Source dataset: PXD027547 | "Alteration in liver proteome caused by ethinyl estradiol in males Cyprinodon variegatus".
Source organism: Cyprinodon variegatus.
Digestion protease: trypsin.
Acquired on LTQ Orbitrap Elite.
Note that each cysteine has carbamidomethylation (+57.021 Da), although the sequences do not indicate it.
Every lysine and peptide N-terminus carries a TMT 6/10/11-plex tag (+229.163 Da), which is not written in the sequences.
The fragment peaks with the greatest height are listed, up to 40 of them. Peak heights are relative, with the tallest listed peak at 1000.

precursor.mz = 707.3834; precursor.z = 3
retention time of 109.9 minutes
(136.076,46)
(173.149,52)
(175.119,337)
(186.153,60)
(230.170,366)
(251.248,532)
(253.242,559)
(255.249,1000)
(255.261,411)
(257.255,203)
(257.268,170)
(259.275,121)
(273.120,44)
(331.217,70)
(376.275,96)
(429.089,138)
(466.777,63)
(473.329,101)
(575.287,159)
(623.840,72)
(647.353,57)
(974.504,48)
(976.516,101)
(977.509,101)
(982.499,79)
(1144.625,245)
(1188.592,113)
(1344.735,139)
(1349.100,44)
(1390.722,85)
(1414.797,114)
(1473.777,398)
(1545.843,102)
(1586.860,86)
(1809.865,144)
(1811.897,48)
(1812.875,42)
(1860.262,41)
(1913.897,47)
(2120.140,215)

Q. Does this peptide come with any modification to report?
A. No reportable modification.

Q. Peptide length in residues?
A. 14 residues.

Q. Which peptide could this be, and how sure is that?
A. TEDKPDTVELMIDR
Confidence: 0.99
Could also be: none

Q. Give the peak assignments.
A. 175.119 y1 | 647.353 y5 | 976.516 y8 | 1188.592 y10 | 1545.843 y11 | 331.217 b1 | 575.287 b3 | 466.777 b4²⁺ | 1144.625 b6 | 1344.735 b8 | 1473.777 b9 | 1586.860 b10 | 273.120 y2-NH3 | 2120.140 prec | 230.170 tag ion